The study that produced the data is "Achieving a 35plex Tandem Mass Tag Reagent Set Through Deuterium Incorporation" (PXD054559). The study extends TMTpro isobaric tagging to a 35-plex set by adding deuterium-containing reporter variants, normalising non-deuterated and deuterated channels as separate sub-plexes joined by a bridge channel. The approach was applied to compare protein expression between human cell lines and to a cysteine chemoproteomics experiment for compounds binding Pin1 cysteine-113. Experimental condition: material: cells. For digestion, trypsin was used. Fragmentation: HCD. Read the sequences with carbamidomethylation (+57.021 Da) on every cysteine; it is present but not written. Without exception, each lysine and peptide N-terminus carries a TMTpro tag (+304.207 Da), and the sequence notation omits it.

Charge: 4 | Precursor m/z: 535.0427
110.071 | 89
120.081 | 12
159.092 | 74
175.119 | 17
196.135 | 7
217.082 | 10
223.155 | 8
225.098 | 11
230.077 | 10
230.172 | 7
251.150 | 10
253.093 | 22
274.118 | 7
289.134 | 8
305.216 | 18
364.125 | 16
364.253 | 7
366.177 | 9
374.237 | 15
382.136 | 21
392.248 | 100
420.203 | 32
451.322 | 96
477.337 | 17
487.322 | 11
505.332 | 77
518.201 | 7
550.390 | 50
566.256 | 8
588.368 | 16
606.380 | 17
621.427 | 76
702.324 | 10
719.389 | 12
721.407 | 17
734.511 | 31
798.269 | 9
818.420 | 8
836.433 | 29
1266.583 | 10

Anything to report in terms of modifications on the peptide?
Yes: deamidation on N4.

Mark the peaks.
451.32: y1
550.39: y2
621.43: y3
734.51: y4
392.25: b1
505.33: b2
606.38: b3
721.41: b4
836.43: b5
1266.58: b8
702.32: b9²⁺
487.32: b2-H2O
588.37: b3-H2O
818.42: b5-H2O
364.25: a1
477.34: a2
217.08: internal TN(deam)
223.16: internal HL-CO
225.10: internal DH-CO
251.15: internal HL
253.09: internal DH
364.13: internal EDH-H2O
366.18: internal DHL
382.14: internal EDH
110.07: H immonium
159.09: W immonium
305.22: whole tag

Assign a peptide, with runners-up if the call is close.
SLTN(deam)DWEDHLAVK 99%